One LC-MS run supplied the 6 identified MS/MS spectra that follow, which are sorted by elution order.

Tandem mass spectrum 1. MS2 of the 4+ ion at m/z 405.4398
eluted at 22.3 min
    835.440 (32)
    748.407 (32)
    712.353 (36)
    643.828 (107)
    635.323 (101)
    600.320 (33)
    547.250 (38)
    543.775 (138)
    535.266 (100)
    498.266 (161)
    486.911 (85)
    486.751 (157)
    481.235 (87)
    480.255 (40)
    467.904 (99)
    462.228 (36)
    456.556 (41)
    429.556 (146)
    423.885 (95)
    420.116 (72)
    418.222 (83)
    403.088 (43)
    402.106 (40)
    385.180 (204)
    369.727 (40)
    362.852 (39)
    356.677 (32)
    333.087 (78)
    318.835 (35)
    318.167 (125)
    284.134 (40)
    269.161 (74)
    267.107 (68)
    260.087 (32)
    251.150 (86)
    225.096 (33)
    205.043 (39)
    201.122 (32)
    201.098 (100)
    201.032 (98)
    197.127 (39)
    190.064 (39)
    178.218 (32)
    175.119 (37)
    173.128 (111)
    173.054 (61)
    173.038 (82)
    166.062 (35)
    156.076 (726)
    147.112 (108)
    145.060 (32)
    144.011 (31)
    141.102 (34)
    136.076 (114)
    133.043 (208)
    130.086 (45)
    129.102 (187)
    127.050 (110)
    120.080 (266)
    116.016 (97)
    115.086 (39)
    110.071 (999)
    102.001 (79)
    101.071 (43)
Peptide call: C(+57.02)GDSLNHSLHLTQH
Posterior probability: 0.99
Backbone bonds with an ion: 13 of 13
Fragment ions:
* 101.071 = imm Q
* 110.071 = imm H
* 133.043 = a_1
* 145.060 = int. GD-28
* 156.076 = y_1
* 173.054 = int. GD
* 173.128 = int. SL-28
* 190.064 = a_2
* 201.122 = int. SL
* 225.096 = int. HS
* 251.150 = int. LH
* 260.087 = int. GDS
* 267.107 = y_2-17
* 284.134 = y_2
* 318.167 = y_5(2+)
* 333.087 = b_3
* 362.852 = y_9(3+)
* 385.180 = y_3
* 402.106 = b_4-18
* 418.222 = y_7(2+)
* 420.116 = b_4
* 429.556 = y_11(3+)
* 467.904 = y_12(3+)
* 480.255 = y_4-18
* 481.235 = y_4-17
* 486.751 = y_8(2+)
* 486.911 = y_13(3+)
* 498.266 = y_4
* 535.266 = y_9-17(2+)
* 543.775 = y_9(2+)
* 600.320 = y_10(2+)
* 635.323 = y_5
* 643.828 = y_11(2+)
* 748.407 = y_6
* 835.440 = y_7

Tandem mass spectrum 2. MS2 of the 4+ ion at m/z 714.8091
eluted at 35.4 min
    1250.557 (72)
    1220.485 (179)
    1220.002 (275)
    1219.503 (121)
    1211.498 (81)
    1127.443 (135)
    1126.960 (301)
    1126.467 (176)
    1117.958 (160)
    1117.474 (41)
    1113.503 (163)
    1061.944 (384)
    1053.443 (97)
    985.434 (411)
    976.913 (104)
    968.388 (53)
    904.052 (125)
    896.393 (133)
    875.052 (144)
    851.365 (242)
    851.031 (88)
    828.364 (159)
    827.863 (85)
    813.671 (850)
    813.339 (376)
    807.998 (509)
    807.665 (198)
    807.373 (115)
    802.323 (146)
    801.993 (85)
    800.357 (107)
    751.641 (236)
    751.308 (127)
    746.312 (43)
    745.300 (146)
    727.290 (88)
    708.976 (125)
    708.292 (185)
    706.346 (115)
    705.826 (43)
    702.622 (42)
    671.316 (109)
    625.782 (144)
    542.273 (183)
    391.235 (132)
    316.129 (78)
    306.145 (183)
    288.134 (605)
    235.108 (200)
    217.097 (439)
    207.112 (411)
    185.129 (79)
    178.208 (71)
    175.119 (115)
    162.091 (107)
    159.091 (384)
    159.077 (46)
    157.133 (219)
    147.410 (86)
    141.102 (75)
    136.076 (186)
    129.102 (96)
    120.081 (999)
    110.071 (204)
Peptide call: FSAIWEGNC(+57.02)HFEQHQGQEEGYFR
Posterior probability: 0.99
Backbone bonds with an ion: 14 of 22
Fragment ions:
* 110.071 = imm H
* 120.081 = imm F
* 136.076 = imm Y
* 157.133 = int. AI-28
* 159.077 = int. SA
* 159.091 = imm W
* 175.119 = y_1
* 185.129 = int. AI
* 207.112 = a_2
* 217.097 = b_2-18
* 235.108 = b_2
* 288.134 = b_3-18
* 306.145 = b_3
* 316.129 = int. WE
* 542.273 = y_4
* 625.782 = y_10(2+)
* 671.316 = y_5
* 708.292 = y_17(3+)
* 751.308 = y_18(3+)
* 751.641 = y_18(3+)+i
* 800.357 = y_6
* 813.339 = y_19(3+)
* 813.671 = y_19(3+)+i
* 827.863 = y_13(2+)
* 828.364 = y_13(2+)+i
* 851.031 = y_20(3+)
* 851.365 = y_20(3+)+i
* 896.393 = y_14(2+)
* 985.434 = y_8
* 1053.443 = y_17-17(2+)
* 1061.944 = y_17(2+)
* 1113.503 = y_9
* 1117.958 = y_18-17(2+)
* 1126.467 = y_18(2+)
* 1126.960 = y_18(2+)+i
* 1127.443 = y_18(2+)+2i
* 1219.503 = y_19(2+)
* 1220.002 = y_19(2+)+i
* 1220.485 = y_19(2+)+2i
* 1250.557 = y_10

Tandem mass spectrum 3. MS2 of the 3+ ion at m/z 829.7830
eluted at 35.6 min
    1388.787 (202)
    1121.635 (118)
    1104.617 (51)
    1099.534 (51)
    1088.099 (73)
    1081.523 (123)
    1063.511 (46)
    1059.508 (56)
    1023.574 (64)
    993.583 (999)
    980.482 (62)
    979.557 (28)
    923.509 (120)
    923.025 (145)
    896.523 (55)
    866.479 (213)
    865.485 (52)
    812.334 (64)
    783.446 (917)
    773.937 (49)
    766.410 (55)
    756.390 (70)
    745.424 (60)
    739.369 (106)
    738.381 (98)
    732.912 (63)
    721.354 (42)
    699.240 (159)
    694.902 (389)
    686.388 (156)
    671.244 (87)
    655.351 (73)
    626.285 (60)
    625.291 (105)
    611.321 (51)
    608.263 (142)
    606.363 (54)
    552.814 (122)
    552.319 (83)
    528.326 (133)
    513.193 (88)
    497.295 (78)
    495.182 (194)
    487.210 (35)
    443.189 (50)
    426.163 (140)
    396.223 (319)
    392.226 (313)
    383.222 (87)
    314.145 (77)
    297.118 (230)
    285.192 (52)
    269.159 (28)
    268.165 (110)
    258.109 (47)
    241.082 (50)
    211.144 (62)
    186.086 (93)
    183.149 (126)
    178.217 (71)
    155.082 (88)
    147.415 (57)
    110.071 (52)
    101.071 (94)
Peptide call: QGQESILGQGTPGLQPLPGTPRQK
Posterior probability: 0.99
Backbone bonds with an ion: 15 of 23
Fragment ions:
* 101.071 = a_1
* 155.082 = int. PG
* 183.149 = int. PL-28
* 186.086 = b_2
* 211.144 = int. PL
* 258.109 = int. QE
* 268.165 = int. PGL
* 297.118 = b_3-17
* 314.145 = b_3
* 383.222 = y_7-18(2+)
* 392.226 = y_7(2+)
* 396.223 = int. PGLQ
* 426.163 = b_4-17
* 443.189 = b_4
* 497.295 = y_9(2+)
* 513.193 = b_5-17
* 528.326 = y_4
* 552.319 = y_10-18(2+)
* 552.814 = y_10-17(2+)
* 606.363 = int. PGLQPL
* 625.291 = b_6-18
* 626.285 = b_6-17
* 686.388 = y_6
* 694.902 = y_13(2+)
* 738.381 = b_7-18
* 739.369 = b_7-17
* 745.424 = y_14(2+)
* 756.390 = b_7
* 766.410 = y_7-17
* 773.937 = y_15(2+)
* 783.446 = y_7
* 866.479 = y_17(2+)
* 896.523 = y_8
* 923.025 = y_18(2+)
* 979.557 = y_19(2+)
* 980.482 = b_10-18
* 993.583 = y_9
* 1081.523 = b_11-18
* 1099.534 = b_11
* 1104.617 = y_10-17
* 1121.635 = y_10
* 1388.787 = y_13

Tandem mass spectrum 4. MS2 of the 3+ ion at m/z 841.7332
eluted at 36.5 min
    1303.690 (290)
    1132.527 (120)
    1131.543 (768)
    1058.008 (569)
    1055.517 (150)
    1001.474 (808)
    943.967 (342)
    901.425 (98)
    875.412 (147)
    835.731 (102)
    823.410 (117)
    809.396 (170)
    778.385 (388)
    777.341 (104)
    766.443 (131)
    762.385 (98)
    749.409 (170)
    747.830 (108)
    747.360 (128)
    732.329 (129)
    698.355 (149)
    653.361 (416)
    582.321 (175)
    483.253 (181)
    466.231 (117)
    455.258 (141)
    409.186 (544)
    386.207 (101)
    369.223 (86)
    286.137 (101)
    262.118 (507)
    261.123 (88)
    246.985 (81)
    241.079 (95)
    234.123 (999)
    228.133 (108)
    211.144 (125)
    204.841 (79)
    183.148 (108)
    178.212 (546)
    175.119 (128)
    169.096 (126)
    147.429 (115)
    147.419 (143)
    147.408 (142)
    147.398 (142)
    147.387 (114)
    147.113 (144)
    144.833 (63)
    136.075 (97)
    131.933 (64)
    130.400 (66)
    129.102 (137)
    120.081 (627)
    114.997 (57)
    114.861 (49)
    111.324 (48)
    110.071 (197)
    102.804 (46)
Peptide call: NFFIDSC(+57.02)AAHGPPTFVKDSAVDK
Posterior probability: 0.90
Backbone bonds with an ion: 8 of 22
Fragment ions:
* 110.071 = imm H
* 120.081 = imm F
* 129.102 = y_1-18
* 147.113 = y_1
* 234.123 = a_2
* 262.118 = b_2
* 286.137 = int. AVD
* 409.186 = b_3
* 762.385 = y_7
* 835.731 = p-18(3+)
* 943.967 = y_18(2+)
* 1001.474 = y_19(2+)
* 1058.008 = y_20(2+)
* 1131.543 = b_21(2+)
* 1303.690 = y_12

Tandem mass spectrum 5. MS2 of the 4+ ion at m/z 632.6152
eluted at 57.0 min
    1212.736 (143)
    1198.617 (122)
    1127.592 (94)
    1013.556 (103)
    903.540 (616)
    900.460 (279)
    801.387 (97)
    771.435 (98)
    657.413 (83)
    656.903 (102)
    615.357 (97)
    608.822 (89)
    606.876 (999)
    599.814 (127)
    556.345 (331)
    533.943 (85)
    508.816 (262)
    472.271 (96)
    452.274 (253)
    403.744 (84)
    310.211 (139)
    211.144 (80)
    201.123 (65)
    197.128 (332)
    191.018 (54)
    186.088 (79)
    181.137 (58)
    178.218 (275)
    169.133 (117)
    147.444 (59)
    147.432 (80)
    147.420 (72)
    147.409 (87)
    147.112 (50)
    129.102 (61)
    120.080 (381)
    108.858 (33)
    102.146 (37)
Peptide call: ESGFLREVLNAVPVLPHIPALAGK
Posterior probability: 0.90
Backbone bonds with an ion: 7 of 23
Fragment ions:
* 120.080 = imm F
* 129.102 = y_1-18
* 147.112 = y_1
* 169.133 = int. VP-28
* 186.088 = int. NA
* 197.128 = int. VP
* 211.144 = int. LP
* 310.211 = int. PVL
* 403.744 = y_8(2+)
* 452.274 = y_9(2+)
* 508.816 = y_10(2+)
* 556.345 = y_6
* 599.814 = b_11-18(2+)
* 606.876 = y_12(2+)
* 608.822 = b_11(2+)
* 657.413 = int. PVLPHI
* 801.387 = b_7-18
* 900.460 = b_8-18
* 903.540 = y_9
* 1127.592 = b_10-18
* 1198.617 = b_11-18
* 1212.736 = y_12

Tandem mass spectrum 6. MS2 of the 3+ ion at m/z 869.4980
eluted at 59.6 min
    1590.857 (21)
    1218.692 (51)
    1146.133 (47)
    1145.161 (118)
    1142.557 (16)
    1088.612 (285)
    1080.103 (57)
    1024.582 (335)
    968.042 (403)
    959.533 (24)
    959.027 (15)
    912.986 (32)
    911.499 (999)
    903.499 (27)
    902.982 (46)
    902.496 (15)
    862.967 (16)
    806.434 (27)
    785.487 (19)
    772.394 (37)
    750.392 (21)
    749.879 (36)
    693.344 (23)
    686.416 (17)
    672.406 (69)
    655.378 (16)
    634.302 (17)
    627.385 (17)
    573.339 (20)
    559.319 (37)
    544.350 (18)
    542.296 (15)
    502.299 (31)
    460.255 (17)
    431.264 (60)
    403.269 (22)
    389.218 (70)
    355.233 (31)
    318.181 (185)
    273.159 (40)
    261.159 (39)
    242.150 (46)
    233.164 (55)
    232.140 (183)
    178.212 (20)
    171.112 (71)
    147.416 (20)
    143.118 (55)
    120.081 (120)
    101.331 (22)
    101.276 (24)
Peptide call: AVFLQLLPLLLSRAQGNPGASLDGR
Posterior probability: 0.99
Backbone bonds with an ion: 14 of 24
Fragment ions:
* 120.081 = imm F
* 143.118 = a_2
* 171.112 = b_2
* 232.140 = y_2
* 233.164 = int. FL-28
* 242.150 = int. LQ
* 261.159 = int. FL
* 318.181 = b_3
* 355.233 = int. LQL
* 389.218 = int. FLQ
* 403.269 = a_4
* 431.264 = b_4
* 460.255 = y_4
* 502.299 = int. FLQL
* 542.296 = b_5-17
* 559.319 = b_5
* 655.378 = b_6-17
* 672.406 = b_6
* 693.344 = y_14(2+)
* 749.879 = y_15(2+)
* 750.392 = y_15(2+)+i
* 772.394 = y_8
* 785.487 = b_7
* 806.434 = y_16(2+)
* 862.967 = y_17(2+)
* 902.496 = y_18-18(2+)
* 902.982 = y_18-17(2+)
* 911.499 = y_18(2+)
* 959.027 = y_19-18(2+)
* 959.533 = y_19-17(2+)
* 968.042 = y_19(2+)
* 1024.582 = y_20(2+)
* 1080.103 = y_21-17(2+)
* 1088.612 = y_21(2+)
* 1142.557 = y_12
* 1145.161 = y_22(2+)
* 1218.692 = y_23(2+)

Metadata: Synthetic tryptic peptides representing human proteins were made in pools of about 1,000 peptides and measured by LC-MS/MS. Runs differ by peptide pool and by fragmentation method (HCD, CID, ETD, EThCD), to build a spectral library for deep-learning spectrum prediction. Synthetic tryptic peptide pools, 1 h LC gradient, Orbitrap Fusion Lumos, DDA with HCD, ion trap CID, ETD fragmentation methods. Recorded for this sample: run type: standard; material: synthetic tryptic peptide pool. Fragmentation: HCD. These are synthetic peptides, not a digest.